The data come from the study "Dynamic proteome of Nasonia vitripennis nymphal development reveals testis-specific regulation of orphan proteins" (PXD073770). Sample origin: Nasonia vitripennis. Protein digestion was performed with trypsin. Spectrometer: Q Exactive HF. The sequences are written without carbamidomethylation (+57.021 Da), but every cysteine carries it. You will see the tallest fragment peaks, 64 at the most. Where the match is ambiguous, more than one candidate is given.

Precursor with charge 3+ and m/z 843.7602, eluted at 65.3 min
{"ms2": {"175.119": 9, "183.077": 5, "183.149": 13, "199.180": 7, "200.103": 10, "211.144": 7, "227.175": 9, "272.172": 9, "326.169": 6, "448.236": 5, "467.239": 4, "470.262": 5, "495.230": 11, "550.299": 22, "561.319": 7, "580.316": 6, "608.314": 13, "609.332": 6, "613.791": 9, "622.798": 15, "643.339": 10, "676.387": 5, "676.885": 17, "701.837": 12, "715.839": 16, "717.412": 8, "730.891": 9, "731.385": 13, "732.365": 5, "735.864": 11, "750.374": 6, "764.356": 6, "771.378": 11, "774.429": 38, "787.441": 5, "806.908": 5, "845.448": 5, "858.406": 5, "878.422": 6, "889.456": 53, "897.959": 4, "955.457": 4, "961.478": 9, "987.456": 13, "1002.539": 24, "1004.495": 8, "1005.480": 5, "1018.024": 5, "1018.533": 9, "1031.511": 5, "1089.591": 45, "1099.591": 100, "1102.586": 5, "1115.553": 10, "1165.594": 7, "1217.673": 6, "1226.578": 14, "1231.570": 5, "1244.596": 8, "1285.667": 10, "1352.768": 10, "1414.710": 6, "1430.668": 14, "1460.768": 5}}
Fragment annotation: y1 +R at 175.12, y3 +LC at 448.24, y4 +L at 561.32, y6 +GV at 717.41, y7 +G at 774.43, y8 +D at 889.46, y9 +I at 1002.54, y10 +P at 1099.59, y10++ at 550.30, y11 +W at 1285.67, y11++ at 643.34, y12 +E at 1414.71, y16++ at 961.48, y17++ +L at 1018.02, y20++ +TGH at 1165.59, b2 +AQ at 200.10, b5 +TGH at 495.23, b6 +L at 608.31, b7 +Y at 771.38, b8 +S at 858.41, b9 +E at 987.46, b10 +K at 1115.55, b11 +E at 1244.60, b11++ at 622.80, b12 +W at 1430.67, b12++ at 715.84, b13++ +P at 764.36, b15++ +ID at 878.42, b2-NH3 at 183.08, b11-H2O at 1226.58, b11-H2O++ at 613.79, a5 at 467.24, a6 at 580.32, int PI-CO at 183.15, int LL-CO at 199.18, int PI at 211.14, int LL at 227.18, int PID at 326.17, y17++ M+1 at 1018.53
Rank 1: AQTGHLYSEKEWPIDGGVLLCR
Confidence in the match: very high, 99%
Modified residues: only the fixed ones
Elemental formula: C112H173N31O34S
Calculated mass: 2528.2482 Da
Precursor error: +4.2 ppm
Explained intensity: 71%
Neutral mass: 2528.259 Da
Residues the ladder does not order: A1-Q2, T3-H5, G17-V18, L20-C21